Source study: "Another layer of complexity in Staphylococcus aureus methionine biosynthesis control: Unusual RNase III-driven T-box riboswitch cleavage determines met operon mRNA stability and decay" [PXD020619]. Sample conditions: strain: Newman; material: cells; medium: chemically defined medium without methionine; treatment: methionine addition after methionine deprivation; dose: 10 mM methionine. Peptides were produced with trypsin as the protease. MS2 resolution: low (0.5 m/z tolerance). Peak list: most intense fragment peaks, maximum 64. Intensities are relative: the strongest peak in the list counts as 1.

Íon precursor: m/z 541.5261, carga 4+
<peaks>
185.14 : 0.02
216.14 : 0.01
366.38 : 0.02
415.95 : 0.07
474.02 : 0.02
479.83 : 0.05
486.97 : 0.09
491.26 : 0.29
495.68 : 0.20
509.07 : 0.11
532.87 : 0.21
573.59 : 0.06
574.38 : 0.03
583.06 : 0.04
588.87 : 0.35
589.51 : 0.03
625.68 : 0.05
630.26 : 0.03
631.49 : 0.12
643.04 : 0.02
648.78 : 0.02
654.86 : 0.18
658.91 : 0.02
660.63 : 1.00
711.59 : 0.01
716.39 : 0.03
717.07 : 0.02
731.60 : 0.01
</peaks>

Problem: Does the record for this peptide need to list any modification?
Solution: None.

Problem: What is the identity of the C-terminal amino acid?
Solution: R, that is, arginine.

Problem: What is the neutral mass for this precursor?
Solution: The calculation (m/z − 1.00728) × 4 returns 2162.075 Da.

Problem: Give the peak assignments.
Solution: 415.95 y7++; 509.07 y9++ +GE; 573.59 y10++ +E; 630.26 y11++ +N; 716.39 y13++ +DG; 588.87 y16+++ +FGK; 631.49 y17+++ +Q; 660.63 y18+++ +S; 185.14 b2 +AL

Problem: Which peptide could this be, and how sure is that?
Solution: ALSQFGKDGNEGEVPFKPSR (firm)

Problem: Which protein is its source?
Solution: Aconitate hydratase A (acnA, P63433), residues 66 to 85.

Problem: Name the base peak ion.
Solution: The peak at m/z 660.63 is y18+++: the last 18 residues (SQFGKDGNEGEVPFKPSR), charge 3+.

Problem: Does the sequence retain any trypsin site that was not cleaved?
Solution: 1 in total, after K7.